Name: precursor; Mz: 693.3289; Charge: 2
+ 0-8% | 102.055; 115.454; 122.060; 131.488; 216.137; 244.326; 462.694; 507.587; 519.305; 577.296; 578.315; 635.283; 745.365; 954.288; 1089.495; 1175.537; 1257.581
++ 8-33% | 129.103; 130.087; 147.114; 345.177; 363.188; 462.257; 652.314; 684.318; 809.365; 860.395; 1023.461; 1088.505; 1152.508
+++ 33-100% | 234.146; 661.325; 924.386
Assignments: {"661.325": "parent-CH4SO^2+", "234.146": "y2", "924.386": "b8", "1152.508": "b10", "129.103": "y1-H2O", "1088.505": "b10-CH4SO", "147.114": "y1", "860.395": "b8-CH4SO", "1023.461": "b9", "684.318": "parent-H2O^2+", "462.257": "y4", "345.177": "y3-H2O", "363.188": "y3", "130.087": "y1-NH3", "809.365": "b7", "216.137": "y2-H2O", "462.694": "b8^2+", "635.283": "y11-NH3^2+", "102.055": "immonium E", "745.365": "b7-CH4SO", "1175.537": "b11-CH4SO"}
Peptide call: VRAM[+15.9949]YGDDVESK
Certainty: 90%
Modified residues: oxidation on M4
Elemental formula: C57H92N16O22S
Calculated monoisotopic mass: 1384.6293 Da
Precursor error: +10.1 ppm
Backbone bonds with an ion: 5 of 11
Measured neutral mass: 1384.643 Da

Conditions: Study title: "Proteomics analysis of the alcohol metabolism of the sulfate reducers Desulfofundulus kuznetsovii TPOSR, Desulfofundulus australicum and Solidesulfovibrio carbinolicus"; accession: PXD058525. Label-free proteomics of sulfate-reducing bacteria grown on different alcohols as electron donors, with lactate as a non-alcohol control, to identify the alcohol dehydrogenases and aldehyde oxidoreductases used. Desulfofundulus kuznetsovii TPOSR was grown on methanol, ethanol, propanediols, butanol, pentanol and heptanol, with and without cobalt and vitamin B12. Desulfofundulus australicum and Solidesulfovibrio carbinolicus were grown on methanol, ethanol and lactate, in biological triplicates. Conditions of this sample: material: cells; genotype: wild type; treatment: electron donor: methanol; dose: 20 mM; medium: sulfate basal medium with cobalt and vitamin B12; time: mid-exponential phase. The proteins underwent trypsin digestion. Instrument: Orbitrap Exploris 480 (fragmentation by HCD).